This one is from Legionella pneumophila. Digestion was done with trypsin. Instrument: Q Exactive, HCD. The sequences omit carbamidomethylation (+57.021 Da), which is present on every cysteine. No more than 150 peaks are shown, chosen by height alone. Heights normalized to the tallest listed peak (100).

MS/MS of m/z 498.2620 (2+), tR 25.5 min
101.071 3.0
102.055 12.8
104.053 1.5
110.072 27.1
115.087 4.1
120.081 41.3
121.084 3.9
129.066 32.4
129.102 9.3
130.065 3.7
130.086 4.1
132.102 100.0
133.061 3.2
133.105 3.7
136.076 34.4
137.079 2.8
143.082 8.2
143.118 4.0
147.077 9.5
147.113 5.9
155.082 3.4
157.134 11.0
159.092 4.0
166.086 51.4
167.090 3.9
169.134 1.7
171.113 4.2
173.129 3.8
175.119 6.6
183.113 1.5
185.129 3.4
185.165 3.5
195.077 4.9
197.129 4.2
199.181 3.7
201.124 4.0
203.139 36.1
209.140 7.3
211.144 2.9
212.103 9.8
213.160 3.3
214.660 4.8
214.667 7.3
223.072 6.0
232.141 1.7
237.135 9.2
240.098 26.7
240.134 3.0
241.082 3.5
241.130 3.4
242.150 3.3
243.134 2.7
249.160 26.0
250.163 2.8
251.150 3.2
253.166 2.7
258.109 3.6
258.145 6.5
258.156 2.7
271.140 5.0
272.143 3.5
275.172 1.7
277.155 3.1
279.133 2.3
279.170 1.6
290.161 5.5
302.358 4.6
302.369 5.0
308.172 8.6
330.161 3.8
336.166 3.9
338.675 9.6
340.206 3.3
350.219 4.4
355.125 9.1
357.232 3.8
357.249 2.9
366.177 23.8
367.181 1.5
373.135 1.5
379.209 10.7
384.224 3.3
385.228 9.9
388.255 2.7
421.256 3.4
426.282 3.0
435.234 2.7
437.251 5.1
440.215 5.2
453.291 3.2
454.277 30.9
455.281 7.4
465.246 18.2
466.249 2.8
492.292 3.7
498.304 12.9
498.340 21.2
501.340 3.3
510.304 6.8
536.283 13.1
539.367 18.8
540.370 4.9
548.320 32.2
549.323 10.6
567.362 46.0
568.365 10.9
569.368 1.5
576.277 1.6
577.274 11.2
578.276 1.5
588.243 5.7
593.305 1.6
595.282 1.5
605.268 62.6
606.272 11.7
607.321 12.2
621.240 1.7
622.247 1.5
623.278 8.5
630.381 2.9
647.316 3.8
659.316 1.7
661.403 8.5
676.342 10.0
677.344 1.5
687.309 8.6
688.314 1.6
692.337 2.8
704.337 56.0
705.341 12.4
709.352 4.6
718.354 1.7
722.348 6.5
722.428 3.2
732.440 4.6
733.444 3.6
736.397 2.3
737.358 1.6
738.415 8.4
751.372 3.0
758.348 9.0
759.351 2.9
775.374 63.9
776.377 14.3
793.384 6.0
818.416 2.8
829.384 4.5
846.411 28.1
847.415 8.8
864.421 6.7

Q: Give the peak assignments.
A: 132.102 y1 +L | 203.139 y2 +A | 510.304 y5 +HVA | 738.415 y7 +DI | 258.109 b2 +EQ | 373.135 b3 +D | 623.278 b5 +IH | 722.348 b6 +V | 793.384 b7 +A | 864.421 b8 +A | 185.129 y2-H2O | 240.098 b2-H2O | 241.082 b2-NH3 | 355.125 b3-H2O | 605.268 b5-H2O | 704.337 b6-H2O | 775.374 b7-H2O | 846.411 b8-H2O | 102.055 a1 | 595.282 a5 | 242.150 int. VAA | 308.172 int. HVA | 350.219 int. IHV | 366.177 int. DIH | 379.209 int. HVAA | 421.256 int. IHVA | 465.246 int. DIHV | 101.071 imm. Q | 110.072 imm. H | 133.105 y1 iso1 | 367.181 int. DIH iso1 | 466.249 int. DIHV iso1 | 606.272 b5-H2O iso1 | 705.341 b6-H2O iso1 | 776.377 b7-H2O iso1 | 847.415 b8-H2O iso1

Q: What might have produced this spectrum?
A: EQDIHVAAL, 0.99

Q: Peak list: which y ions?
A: y1, y2, y5 and y7.

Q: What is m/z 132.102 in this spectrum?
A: That's y1 at m/z 132.102, in other words the last residue (L), charge 1+.

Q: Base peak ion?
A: The ion y1 gives the peak at m/z 132.102; it corresponds to the last residue (L), charge 1+.

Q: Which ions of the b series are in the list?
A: b2, b3, b5, b6, b7 and b8.